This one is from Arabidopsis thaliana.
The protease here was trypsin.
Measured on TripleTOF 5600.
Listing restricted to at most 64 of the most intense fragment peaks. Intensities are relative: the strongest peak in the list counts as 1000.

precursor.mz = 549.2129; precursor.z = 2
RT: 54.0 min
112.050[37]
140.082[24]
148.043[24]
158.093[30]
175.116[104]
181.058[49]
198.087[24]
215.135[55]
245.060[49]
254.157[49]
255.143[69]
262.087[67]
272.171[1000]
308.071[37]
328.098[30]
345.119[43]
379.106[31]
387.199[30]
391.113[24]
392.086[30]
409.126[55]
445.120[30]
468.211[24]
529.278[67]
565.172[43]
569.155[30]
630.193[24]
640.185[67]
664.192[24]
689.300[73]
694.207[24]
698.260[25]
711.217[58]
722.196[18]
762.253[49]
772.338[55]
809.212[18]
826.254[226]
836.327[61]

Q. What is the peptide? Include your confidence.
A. NM(ox)M(ox)C(cam)AADPR
Chance of being right: 99%

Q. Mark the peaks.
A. 158.093: y1-NH3, 175.116: y1, 198.087: b2-CH4SO, 245.060: b2-NH3, 255.143: y2-NH3, 262.087: b2, 272.171: y2, 308.071: internal M(ox)C(cam), 345.119: b3-CH4SO, 387.199: y3, 391.113: b3-H2O, 409.126: b3, 529.278: y5, 569.155: b4, 640.185: b5, 689.300: y6, 694.207: b6-NH3, 711.217: b6, 762.253: b7-CH4SO, 772.338: y7-CH4SO, 809.212: b7-NH3, 826.254: b7, 836.327: y7

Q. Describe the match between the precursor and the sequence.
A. m/z calculated: 549.2123. Resulting error: +1.1 ppm.